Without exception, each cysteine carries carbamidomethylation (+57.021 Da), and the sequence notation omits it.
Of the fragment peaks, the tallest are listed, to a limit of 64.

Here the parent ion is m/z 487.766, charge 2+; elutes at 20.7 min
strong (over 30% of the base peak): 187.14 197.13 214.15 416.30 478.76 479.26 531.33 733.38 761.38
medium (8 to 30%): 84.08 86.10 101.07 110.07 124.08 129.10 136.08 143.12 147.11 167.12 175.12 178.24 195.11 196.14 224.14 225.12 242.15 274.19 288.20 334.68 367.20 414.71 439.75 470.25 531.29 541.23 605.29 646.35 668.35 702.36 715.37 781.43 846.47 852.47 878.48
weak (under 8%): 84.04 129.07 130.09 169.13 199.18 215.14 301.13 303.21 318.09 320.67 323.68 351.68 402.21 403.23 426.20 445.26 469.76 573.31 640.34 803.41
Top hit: QLSDDIRK
How sure: secure
Mods: none
Chemical formula: C40H71N13O15
Calculated mass: 973.5193 Da
Share of listed intensity explained: 56%
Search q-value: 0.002
Protein's organism: Prevotella intermedia
Observed mass: 973.517 Da
Specificity: one end was not made by the enzyme
Annotation: p-NH3^2 = 479.26 | y6 = 733.38 | y3 = 416.30 | p-H2O^2 = 478.76 | a2 = 214.15 | y4 = 531.33 | y6^2 = 367.20 | b5-H2O = 541.23 | y5 = 646.35 | b7^2 = 414.71 | y1-H2O = 129.10 | Imm-L/I = 86.10 | b2-H2O = 224.14 | y1 = 147.11 | b2-NH3 = 225.12 | Imm-K-NH3 = 84.08 | y7 = 846.47 | a1 = 101.07 | b2 = 242.15 | y6-H2O = 715.37 | y1-NH3 = 130.09 | y5^2 = 323.68 | Imm-Q-NH3 = 84.04 | y2 = 303.21 | b4-H2O = 426.20 | internal SDD = 318.09

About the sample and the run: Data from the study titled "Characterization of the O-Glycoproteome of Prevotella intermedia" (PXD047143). Derived from Prevotella intermedia ATCC 25611 = DSM 20706. Recorded for this sample: strain: ATCC 25611. Proteolysis: trypsin. Acquired on Orbitrap Fusion Lumos with HCD.